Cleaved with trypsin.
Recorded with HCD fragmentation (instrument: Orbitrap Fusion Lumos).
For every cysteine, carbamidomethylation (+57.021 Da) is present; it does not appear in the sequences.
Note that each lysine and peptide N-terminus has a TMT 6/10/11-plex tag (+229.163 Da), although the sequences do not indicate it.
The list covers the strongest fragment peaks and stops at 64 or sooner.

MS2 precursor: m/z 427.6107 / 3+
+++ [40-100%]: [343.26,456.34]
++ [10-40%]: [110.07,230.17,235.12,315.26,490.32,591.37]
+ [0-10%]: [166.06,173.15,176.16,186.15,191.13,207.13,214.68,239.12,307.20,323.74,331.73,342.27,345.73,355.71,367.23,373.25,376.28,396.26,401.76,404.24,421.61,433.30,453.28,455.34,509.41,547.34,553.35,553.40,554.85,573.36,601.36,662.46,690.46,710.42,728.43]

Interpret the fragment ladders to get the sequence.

With m/z 427.6107 and charge 3+, the precursor has a neutral mass of 1279.810 Da.

y ladder, read from the C-terminal end, beginning with water plus a proton (19.018):
y1 376.28: +357.26 = K(+229.16)
y2 433.30: +57.02 = G
y3 490.32: +57.02 = G
y4 591.37: +101.05 = T
y5 728.43: +137.06 = H
Step from the final y ion to the whole peptide (MH+): 552.39 = a stretch that the mass alone does not identify

Reading the b ions from the N-terminus, with a proton (1.007) as the start:
b1 343.26: +342.25 = L/I with the terminal +229.16
b2 456.34: +113.08 = L/I
b3 553.40: +97.06 = P
b4 690.46: +137.06 = H

Peptide matched to the spectrum: LIPHTGGK, computed mass 1279.802 Da. The steps do not tell L from I, so the letters chosen there are not shown by the ladders.

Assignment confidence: secure
Fragment annotation:
  376.28 y1
  433.30 y2
  490.32 y3
  591.37 y4
  728.43 y5
  343.26 b1
  456.34 b2
  553.40 b3
  690.46 b4
  345.73 b4++
  396.26 b5++
  453.28 b7++
  573.36 y4-H2O
  710.42 y5-H2O
  355.71 y5-H2O++
  404.24 y6-H2O++
  315.26 a1
  662.46 a4
  421.61 parent-H2O+++
  207.13 int(PH-CO)
  235.12 int(PH)
  239.12 int(HT)
  110.07 immonium H
  230.17 tag ion